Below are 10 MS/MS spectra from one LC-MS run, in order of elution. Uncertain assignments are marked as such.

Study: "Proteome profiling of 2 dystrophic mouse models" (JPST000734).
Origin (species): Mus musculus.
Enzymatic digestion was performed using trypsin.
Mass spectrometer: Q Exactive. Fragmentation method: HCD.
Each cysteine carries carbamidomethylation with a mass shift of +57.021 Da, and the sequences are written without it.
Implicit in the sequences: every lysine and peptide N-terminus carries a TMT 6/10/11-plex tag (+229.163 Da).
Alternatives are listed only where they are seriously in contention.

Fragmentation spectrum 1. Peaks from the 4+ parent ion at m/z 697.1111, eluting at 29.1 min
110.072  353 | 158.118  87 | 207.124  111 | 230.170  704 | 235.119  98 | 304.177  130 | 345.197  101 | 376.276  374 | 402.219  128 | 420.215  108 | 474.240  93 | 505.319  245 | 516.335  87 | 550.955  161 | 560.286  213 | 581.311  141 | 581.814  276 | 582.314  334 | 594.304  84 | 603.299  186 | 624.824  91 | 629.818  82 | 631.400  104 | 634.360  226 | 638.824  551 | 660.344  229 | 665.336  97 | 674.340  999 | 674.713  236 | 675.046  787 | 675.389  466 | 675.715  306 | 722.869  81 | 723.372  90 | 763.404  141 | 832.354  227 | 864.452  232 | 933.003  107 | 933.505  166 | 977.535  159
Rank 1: DEENDSKAPPHELTEEEK via the M+1 peak (near certain, 99%)
Formula: C110[13C]12H193N26[15N]3O44; Cleavages seen: 13 of 17; Protein match: Cytoplasmic dynein 1 intermediate chain 2 (Dync1i2, O88487); Protein's organism: Mus musculus
Annotation:
674.340,b8++
230.170,cleaved tag
638.824,b7++
376.276,y1
110.072,imm. H
505.319,y2
864.452,y5
832.354,b5
634.360,y3
560.286,b11+++
603.299,b12+++
977.535,y6
763.404,y4
207.124,PH-CO internal
345.197,b1
235.119,PH internal
665.336,b8-H2O++
474.240,b2
723.372,b9++ isotope
516.335,SKA internal
629.818,b7-H2O++
722.869,b9++

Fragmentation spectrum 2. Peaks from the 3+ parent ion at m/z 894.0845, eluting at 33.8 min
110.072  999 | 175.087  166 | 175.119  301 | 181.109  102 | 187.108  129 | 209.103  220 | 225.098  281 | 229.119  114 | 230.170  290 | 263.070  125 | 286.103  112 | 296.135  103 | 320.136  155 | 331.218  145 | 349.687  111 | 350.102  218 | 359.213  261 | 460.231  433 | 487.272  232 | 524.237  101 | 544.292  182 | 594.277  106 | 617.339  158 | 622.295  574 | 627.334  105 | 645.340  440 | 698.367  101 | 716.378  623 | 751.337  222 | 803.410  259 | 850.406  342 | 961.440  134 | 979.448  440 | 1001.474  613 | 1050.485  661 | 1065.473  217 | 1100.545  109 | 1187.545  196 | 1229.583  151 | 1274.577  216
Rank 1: EQGTASM(+15.99)DVELSHAEVEGSW(+15.99)TR (likely, 70%)
Annotation:
110.072,imm. H
1050.485,y9
716.378,b5
1001.474,b8-CH4SO
622.295,y5
979.448,y8
645.340,b4
460.231,y3-H2O
850.406,y7
175.119,y1
230.170,cleaved tag
225.098,SH internal
359.213,b1
803.410,b6
487.272,b2
751.337,y6
209.103,HA internal
350.102,SM(+15.99)D internal
1065.473,b8
1274.577,y11
1187.545,y10
544.292,b3
1229.583,b10-CH4SO
331.218,a1
961.440,y8-H2O
263.070,M(+15.99)D internal
229.119,VE internal
1100.545,b9-CH4SO
594.277,y10++
627.334,b4-H2O
296.135,SHA internal
181.109,HA-CO internal
698.367,b5-H2O

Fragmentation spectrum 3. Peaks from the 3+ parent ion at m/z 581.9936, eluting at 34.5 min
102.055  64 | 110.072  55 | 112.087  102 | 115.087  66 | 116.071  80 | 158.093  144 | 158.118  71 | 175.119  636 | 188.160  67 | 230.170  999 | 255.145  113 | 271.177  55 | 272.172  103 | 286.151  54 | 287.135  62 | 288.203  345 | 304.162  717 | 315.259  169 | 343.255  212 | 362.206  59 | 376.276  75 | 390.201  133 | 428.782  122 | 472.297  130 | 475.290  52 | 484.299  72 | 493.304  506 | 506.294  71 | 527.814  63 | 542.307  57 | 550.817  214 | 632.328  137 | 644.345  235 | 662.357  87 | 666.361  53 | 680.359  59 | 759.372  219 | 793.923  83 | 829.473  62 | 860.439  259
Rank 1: IEGDN(+0.98)ENKLPR (near certain, 99%)
Formula: C69[13C]8H128N18[15N]2O25; Cleavages seen: 8 of 10; Protein match: RNA-binding protein FXR1 (Fxr1, Q61584); Protein's organism: Mus musculus
Annotation:
230.170,cleaved tag
175.119,y1
493.304,y6++
644.345,b4
759.372,b5
550.817,y7++
343.255,b1
315.259,a1
158.093,y1-NH3
472.297,b2
428.782,y5++
255.145,y2-NH3
272.172,y2
112.087,imm. R-NH3
484.299,y6-H2O++
102.055,imm. E
680.359,b8++
542.307,y7-NH3++

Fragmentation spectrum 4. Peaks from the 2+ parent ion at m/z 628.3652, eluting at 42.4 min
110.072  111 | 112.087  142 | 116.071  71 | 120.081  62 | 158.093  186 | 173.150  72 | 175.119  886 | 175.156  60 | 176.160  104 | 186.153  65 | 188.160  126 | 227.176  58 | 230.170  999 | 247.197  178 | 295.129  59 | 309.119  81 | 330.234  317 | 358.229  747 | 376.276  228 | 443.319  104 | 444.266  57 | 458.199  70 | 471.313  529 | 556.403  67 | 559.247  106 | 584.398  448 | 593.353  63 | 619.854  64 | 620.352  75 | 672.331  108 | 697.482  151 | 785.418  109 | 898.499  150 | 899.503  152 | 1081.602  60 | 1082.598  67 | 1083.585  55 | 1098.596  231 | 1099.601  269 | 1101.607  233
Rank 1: QLLLTAD(-18.01)DR (toss-up, 45%) / QLLLTADD(-18.01)R (toss-up, 45%)
Localization is not certain.
Annotation (first sequence):
230.170,cleaved tag
175.119,y1
358.229,b1
471.313,b2
584.398,b3
330.234,a1
158.093,y1-NH3
899.503,y8 isotope
697.482,b4
898.499,y8
112.087,imm. R-NH3
785.418,y7
672.331,y6
559.247,y5
443.319,a2
620.352,precursor-NH3++ isotope
458.199,y4
556.403,a3
1082.598,b8 isotope
619.854,precursor-NH3++
1081.602,b8
227.176,LL internal

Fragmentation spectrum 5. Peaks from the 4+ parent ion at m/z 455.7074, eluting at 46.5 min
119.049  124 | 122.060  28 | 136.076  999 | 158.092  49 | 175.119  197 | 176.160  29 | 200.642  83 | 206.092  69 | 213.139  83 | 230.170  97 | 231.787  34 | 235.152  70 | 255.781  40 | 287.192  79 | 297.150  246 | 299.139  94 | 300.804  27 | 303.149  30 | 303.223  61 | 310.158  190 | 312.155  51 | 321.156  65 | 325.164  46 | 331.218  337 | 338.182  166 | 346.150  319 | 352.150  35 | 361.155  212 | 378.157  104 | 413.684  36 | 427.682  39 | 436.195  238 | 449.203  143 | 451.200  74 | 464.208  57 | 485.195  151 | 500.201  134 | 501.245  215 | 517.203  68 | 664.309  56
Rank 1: TPSPDYDLYYYR + a calcium ion in place of two protons (+37.947 Da) (site open) (toss-up, 40%)
Annotation:
136.076,imm. Y
331.218,b1
501.245,y3
175.119,y1
338.182,y2
230.170,cleaved tag
451.200,precursor-H2O++++
321.156,y2-NH3
303.223,a1
664.309,y4
158.092,y1-NH3

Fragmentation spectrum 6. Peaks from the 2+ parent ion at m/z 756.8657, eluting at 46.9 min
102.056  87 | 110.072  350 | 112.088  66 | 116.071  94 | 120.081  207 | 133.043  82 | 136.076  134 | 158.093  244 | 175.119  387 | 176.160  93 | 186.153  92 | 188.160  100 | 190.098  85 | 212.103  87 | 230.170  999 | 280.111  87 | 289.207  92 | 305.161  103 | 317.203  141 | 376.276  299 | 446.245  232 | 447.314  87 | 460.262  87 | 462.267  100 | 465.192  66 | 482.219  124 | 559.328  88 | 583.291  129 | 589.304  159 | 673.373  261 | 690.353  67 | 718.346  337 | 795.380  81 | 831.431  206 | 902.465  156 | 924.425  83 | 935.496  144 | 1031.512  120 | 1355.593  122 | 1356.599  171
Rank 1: SE(+14.02)EELAECFR (toss-up, 50%) / SEE(+14.02)ELAECFR (toss-up, 40%)
Localization is not certain.
Protein match: Troponin C, skeletal muscle (Tnnc2, P20801); Protein's organism: Mus musculus
Annotation (first sequence):
230.170,cleaved tag
175.119,y1
718.346,b4
158.093,y1-NH3
120.081,imm. F
831.431,b5
589.304,b3
902.465,b6
317.203,b1
482.219,y3
1031.512,b7
305.161,y2-NH3
289.207,a1
460.262,b2
102.056,imm. E
924.425,y7
133.043,imm. C(cam)
795.380,y6
690.353,a4
112.088,imm. R-NH3
465.192,y3-NH3

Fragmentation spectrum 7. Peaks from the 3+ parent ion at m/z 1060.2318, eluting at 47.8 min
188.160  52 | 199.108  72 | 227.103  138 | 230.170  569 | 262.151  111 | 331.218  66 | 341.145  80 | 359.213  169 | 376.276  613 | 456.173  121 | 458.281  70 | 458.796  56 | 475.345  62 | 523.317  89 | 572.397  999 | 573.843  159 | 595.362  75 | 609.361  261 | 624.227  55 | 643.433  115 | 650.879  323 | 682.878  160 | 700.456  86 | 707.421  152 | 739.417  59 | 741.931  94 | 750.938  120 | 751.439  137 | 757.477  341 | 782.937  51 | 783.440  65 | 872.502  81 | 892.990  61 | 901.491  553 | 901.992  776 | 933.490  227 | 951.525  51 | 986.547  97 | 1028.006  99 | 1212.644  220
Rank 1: EVTKETAM(+15.99)LSWDVPENDGGAPVK via the M+2 peak (near certain, 99%)
Formula: C131[13C]12H229N30[15N]3O45S; Cleavages seen: 19 of 22; Protein match: Titin (Ttn, A2ASS6); Protein's organism: Mus musculus
Annotation:
572.397,y3
376.276,y1
230.170,cleaved tag
757.477,y6
609.361,b7++
933.490,b12++
1212.644,y10
359.213,b1
682.878,b8++
573.843,b6++
227.103,PE internal
456.173,PEND internal
643.433,y4
986.547,y8
523.317,b5++
700.456,y5
872.502,y7
341.145,PEN internal
199.108,PE-CO internal
458.281,b2
331.218,a1
783.440,b10++ isotope
475.345,y2
739.417,b9++
458.796,b4++
782.937,b10++

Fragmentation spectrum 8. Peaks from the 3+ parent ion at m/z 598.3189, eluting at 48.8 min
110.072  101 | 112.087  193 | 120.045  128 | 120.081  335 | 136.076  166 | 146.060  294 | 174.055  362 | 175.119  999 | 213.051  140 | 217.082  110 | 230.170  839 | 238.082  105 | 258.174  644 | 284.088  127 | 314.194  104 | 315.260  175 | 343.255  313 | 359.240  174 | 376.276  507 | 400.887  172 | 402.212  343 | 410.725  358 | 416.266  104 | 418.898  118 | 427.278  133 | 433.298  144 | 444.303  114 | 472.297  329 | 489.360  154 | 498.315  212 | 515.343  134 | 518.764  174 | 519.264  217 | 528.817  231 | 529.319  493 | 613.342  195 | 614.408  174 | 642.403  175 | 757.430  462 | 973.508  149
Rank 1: LEGLDTDW(+3.99)DALRR (very likely, 90%)
Formula: C74[13C]4H126N21[15N]O26; Cleavages seen: 9 of 12; Protein match: Spectrin beta chain, erythrocytic (Sptb, P15508); Protein's organism: Mus musculus
Annotation:
175.119,y1
230.170,cleaved tag
258.174,y4++
529.319,b3
757.430,b5
410.725,y6++
402.212,y6-NH3++
472.297,b2
343.255,b1
519.264,y8++ isotope
498.315,y4-NH3
613.342,y5-NH3
112.087,imm. R-NH3
642.403,b4
315.260,a1
614.408,a4
518.764,y8++
973.508,b7
515.343,y4
427.278,y3-NH3
444.303,y3
217.082,DT internal
314.194,y2-NH3

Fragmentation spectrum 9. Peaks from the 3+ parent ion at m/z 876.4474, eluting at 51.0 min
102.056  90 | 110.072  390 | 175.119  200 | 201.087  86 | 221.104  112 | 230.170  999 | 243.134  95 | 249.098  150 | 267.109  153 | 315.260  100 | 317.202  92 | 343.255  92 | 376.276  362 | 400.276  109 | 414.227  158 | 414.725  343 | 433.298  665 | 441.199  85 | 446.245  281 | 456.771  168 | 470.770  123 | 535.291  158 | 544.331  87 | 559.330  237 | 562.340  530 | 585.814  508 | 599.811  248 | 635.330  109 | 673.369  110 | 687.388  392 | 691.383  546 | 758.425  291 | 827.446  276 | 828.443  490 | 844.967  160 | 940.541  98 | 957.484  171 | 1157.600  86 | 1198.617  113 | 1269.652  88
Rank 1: unidentified

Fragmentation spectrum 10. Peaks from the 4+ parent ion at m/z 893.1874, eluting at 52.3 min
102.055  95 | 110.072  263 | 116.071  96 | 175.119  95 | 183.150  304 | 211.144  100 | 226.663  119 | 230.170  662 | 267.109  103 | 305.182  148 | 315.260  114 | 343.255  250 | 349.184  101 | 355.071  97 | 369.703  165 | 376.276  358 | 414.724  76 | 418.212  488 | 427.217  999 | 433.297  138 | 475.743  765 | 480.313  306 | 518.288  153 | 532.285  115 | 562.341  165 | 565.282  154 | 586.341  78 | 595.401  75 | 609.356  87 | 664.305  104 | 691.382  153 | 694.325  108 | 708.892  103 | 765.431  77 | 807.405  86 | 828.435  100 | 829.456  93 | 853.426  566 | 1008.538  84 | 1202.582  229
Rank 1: LHEEDPILSSASDGTGEHFLPQEAIWESSR via the M+3 peak (very likely, 90%)
Formula: C153[13C]4H237N40[15N]O54; Cleavages seen: 11 of 29; Protein match: Transforming, acidic coiled-coil containing protein 2 (Tacc2, E9Q8T1); Protein's organism: Mus musculus
Annotation:
427.217,b5++
475.743,b6++
230.170,cleaved tag
853.426,b5
418.212,b5-H2O++
480.313,b2
183.150,PI-CO internal
110.072,imm. H
343.255,b1
1202.582,y10
369.703,b4++
305.182,b3++
532.285,b7++
315.260,a1
664.305,y5
267.109,HE internal
349.184,y3
211.144,PI internal
102.055,imm. E
175.119,y1
609.356,b3